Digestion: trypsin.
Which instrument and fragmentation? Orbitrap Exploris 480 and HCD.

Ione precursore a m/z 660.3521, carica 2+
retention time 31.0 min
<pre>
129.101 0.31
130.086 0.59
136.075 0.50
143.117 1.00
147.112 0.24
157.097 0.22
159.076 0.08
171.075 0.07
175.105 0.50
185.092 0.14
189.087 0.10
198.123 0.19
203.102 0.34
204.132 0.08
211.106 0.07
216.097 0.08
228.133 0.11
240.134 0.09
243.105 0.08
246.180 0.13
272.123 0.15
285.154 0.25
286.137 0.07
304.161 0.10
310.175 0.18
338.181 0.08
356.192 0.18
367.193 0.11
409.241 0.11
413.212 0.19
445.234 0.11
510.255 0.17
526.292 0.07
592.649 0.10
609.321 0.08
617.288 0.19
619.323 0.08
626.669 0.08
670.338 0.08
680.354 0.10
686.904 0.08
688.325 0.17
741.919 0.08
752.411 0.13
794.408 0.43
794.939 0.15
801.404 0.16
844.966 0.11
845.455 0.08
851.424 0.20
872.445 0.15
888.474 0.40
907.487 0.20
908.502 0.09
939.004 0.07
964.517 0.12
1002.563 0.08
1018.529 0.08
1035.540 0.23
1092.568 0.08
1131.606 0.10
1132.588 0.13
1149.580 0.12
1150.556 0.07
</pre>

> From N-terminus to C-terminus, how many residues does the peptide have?
The peptide is 11 residues long.

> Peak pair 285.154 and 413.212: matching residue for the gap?
It works out to 128.058, which fits glutamine (Q) (residue mass 128.059).

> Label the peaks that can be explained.
147.112	y1
310.175	y2
510.255	y4
609.321	y5
680.354	y6
794.408	y7
907.487	y8
1035.540	y9
1149.580	y10
285.154	b2
413.212	b3
526.292	b4
129.101	y1-H2O
130.086	y1-NH3
445.234	y8-H2O²⁺
143.117	a1
228.133	int IN
243.105	int NQ
356.192	int NQI
136.075	immonium Y

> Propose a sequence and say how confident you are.
#1 [Carbamidomethyl]-LNQINAVAEYK (85%)

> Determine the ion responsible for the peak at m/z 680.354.
The m/z 680.354 peak is y6, meaning the last 6 residues (AVAEYK), charge 1+.